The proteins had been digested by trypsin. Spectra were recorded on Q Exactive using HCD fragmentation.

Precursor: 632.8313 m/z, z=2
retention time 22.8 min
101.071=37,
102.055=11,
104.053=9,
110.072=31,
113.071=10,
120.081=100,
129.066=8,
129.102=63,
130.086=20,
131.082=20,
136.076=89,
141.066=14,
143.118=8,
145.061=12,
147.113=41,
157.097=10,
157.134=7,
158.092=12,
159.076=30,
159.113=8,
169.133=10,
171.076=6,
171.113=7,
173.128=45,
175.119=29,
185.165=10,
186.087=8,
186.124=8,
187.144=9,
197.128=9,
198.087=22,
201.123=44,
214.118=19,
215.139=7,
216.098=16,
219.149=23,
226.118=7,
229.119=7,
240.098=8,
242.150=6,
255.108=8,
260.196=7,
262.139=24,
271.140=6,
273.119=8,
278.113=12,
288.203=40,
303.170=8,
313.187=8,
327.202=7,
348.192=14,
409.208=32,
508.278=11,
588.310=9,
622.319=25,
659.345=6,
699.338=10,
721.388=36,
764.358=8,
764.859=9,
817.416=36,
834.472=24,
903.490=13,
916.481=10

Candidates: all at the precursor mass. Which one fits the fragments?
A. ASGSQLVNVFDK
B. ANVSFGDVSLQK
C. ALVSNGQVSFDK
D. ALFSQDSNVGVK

Option A: ASGSQLVNVFDK.

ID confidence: high, 99%
Peaks accounted for:
Q immonium	101.07
F immonium	120.08
y1-18	129.10
y1-17	130.09
a2	131.08
b2-18	141.07
y1	147.11
b2	159.08
b3-18	198.09
b3	216.10
internal-GSQ-18	255.11
y2	262.14
internal-GSQ	273.12
internal-VNV	313.19
internal-LVN	327.20
y3	409.21
y4	508.28
y11-18^2	588.31
y5	622.32
y6	721.39
y7	834.47